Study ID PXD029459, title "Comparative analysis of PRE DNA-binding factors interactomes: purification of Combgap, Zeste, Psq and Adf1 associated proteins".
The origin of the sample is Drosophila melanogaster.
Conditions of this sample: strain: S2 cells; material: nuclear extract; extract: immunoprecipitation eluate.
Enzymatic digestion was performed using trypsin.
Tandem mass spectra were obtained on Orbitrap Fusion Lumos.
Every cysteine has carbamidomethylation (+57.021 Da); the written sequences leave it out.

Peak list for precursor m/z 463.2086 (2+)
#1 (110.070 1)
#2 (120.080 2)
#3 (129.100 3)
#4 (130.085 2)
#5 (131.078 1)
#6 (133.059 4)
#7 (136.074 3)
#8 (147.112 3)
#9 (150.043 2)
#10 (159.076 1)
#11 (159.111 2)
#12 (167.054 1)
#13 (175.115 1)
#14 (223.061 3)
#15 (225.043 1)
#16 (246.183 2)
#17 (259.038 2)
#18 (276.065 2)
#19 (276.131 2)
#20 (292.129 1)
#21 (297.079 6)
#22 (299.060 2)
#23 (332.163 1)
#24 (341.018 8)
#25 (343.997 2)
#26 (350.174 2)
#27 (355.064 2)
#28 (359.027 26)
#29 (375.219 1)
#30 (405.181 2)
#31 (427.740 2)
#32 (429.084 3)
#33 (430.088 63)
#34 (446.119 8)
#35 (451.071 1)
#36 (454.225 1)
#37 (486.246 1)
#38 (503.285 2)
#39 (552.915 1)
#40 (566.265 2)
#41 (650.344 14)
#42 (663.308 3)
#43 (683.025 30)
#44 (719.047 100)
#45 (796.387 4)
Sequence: DCFQEVK (strong)
Modifications: only the fixed ones | Calculated monoisotopic mass: 924.4011 Da | Mass error: +1.7 ppm | Bonds covered: 5 of 6 | From protein: Golgi complex-localized glycoprotein 1, isoform B (Glg1, M9PIG4) | Protein positions: 535-541 | Taxon: Drosophila melanogaster | Observed mass: 924.403 Da | Residues the ladder does not order: D1-C2
Peaks accounted for:
| m/z | ion |
|---|---|
| 120.080 | immonium F |
| 129.100 | y1-H2O |
| 130.085 | y1-NH3 |
| 147.112 | y1 |
| 246.183 | y2 |
| 276.065 | b2 |
| 375.219 | y3 |
| 503.285 | y4 |
| 650.344 | y5 |